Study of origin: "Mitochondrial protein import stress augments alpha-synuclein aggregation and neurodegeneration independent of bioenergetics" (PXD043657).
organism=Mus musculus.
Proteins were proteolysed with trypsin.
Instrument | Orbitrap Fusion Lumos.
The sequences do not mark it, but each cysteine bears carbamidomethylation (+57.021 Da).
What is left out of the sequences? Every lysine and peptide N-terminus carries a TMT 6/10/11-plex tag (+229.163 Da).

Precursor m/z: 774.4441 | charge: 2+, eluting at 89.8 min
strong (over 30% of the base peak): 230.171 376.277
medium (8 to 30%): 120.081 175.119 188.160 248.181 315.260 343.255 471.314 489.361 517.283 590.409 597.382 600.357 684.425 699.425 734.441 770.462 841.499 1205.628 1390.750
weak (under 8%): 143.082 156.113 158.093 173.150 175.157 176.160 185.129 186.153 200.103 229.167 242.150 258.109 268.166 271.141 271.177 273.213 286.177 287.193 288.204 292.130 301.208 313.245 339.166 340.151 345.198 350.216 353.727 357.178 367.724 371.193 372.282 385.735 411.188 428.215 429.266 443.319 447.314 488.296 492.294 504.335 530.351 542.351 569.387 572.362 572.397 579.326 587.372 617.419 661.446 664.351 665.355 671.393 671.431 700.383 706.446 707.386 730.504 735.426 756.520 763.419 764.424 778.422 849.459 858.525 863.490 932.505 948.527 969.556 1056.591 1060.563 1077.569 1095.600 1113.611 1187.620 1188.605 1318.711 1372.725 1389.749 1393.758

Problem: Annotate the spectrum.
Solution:
- y1, 175.119
- y2, 288.204
- y4, 492.294
- y5, 579.326
- y6, 707.386
- y7, 778.422
- y8, 849.459
- y9, 948.527
- y10, 1077.569
- y11, 1205.628
- b1, 343.255
- b2, 471.314
- b3, 600.357
- b4, 699.425
- b5, 770.462
- b6, 841.499
- b7, 969.556
- b8, 1056.591
- b9, 1113.611
- y1-NH3, 158.093
- y2-NH3, 271.177
- y11-H2O, 1187.620
- y11-NH3, 1188.605
- b9-H2O, 1095.600
- a1, 315.260
- a2, 443.319
- a3, 572.362
- a4, 671.431
- internal VAA, 242.150
- internal AAQ, 271.141
- internal SGF, 292.130
- internal QEV-H2O, 339.166
- internal QEV, 357.178
- internal EVAA, 371.193
- internal QEVA, 428.215
- imm. F, 120.081
- cleaved tag, 230.171

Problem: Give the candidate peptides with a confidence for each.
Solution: IQEVAAQSGFIR, near certain, 99%

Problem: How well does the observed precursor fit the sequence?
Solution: The expected m/z is 774.4408, making the error +4.3 ppm.

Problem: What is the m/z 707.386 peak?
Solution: Ion y6 is the peak at m/z 707.386: the last 6 residues (QSGFIR), charge 1+.

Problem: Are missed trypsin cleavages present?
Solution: Missed cleavages: none.